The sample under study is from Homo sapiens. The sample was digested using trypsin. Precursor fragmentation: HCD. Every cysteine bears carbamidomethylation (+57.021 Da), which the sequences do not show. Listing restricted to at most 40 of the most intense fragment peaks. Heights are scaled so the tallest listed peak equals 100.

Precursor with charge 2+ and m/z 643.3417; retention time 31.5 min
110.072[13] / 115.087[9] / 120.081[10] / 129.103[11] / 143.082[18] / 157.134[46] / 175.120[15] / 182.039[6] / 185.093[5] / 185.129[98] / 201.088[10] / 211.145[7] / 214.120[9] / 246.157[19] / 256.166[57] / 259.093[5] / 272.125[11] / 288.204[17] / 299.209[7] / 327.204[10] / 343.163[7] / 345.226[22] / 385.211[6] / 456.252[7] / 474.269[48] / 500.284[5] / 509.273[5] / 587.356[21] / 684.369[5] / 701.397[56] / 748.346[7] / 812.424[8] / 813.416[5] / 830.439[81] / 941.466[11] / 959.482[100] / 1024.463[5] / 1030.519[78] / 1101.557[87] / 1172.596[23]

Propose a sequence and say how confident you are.
LAAAEENIEVAR
Chance of being right: 99%
Not ruled out: nothing close

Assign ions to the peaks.
internal-AA-28 = 115.087 | internal-AA = 143.082 | a2 = 157.134 | y1 = 175.120 | b2 = 185.129 | internal-AE = 201.088 | internal-AAA = 214.120 | y2 = 246.157 | b3 = 256.166 | internal-EE = 259.093 | internal-AAE = 272.125 | a4 = 299.209 | b4 = 327.204 | internal-AAAE = 343.163 | y3 = 345.226 | y4 = 474.269 | y5 = 587.356 | y6-17 = 684.369 | y6 = 701.397 | b8 = 812.424 | y7-17 = 813.416 | y7 = 830.439 | b9 = 941.466 | y8 = 959.482 | y9 = 1030.519 | y10 = 1101.557 | y11 = 1172.596

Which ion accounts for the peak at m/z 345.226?
m/z: 345.226 | Ion: y3 | Description: the last 3 residues (VAR), charge 1+

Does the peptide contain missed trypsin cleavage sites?
None present.

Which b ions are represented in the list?
b2, b3, b4, b8 and b9.